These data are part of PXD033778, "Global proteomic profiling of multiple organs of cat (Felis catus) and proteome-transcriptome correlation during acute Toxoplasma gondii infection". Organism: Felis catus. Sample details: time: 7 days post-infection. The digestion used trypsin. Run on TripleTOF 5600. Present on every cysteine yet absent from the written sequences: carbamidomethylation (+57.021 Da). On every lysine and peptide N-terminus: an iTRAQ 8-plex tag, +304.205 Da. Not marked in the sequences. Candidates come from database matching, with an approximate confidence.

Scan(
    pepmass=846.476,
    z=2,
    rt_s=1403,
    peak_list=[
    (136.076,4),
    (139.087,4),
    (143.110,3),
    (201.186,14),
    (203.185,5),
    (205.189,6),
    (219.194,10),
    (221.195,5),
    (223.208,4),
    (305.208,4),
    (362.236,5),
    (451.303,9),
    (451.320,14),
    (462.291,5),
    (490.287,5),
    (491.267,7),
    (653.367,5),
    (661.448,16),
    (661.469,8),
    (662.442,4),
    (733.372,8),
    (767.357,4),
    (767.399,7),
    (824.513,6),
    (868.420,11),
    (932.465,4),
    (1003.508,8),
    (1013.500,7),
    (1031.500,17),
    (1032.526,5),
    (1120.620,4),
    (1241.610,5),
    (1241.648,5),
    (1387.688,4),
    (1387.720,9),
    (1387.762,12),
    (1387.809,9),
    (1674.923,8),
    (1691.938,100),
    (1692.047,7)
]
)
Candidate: GQYNTYPIK
Probability: 99%
Source protein: Translocon Sec61/SecY plug domain-containing protein (SEC61A1, A0ABI7WS95)
Location: 274-282
Protein's organism: Felis catus
Residues the ladder does not order: P7-I8
Assigned peaks:
  451.320 y1
  661.448 y3
  824.513 y4
  362.236 b1
  490.287 b2
  653.367 b3
  767.399 b4
  1031.500 b6
  1241.648 b8
  1013.500 b6-H2O
  462.291 a2
  136.076 Imm-Y